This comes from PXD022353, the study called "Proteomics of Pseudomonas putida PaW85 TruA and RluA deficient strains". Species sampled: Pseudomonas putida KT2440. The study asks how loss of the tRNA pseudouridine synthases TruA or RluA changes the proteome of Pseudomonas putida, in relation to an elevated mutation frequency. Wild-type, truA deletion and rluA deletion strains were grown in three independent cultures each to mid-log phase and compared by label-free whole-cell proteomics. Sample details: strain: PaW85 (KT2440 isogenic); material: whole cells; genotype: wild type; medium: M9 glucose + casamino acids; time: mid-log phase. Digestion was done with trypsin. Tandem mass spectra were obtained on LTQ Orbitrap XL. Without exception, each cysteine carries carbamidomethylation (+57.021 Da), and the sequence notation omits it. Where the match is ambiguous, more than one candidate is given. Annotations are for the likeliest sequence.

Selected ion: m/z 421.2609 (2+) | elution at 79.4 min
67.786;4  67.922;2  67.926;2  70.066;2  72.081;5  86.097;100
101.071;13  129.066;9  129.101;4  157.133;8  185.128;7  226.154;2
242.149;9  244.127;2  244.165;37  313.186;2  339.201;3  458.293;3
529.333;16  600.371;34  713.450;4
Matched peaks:
70.066  immonium P
86.097  immonium L/I
101.071  a2
129.066  b2
129.101  y1-H2O
157.133  int AI-CO
185.128  int AI
226.154  y2-H2O
242.149  b3
244.127  int AAT
244.165  y2
313.186  b4
458.293  y4
529.333  y5
600.371  y6
713.450  y7
Peptide call: GAIAATLPK (almost certain, 99%)
Precursor error: +0.4 ppm; Matched intensity: 94%; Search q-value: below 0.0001; Protein: Sec translocon accessory complex subunit YajC (yajC, Q88PL6); Location: 97-105; Order not shown by the fragments: G1-A2, T6-L7, P8-K9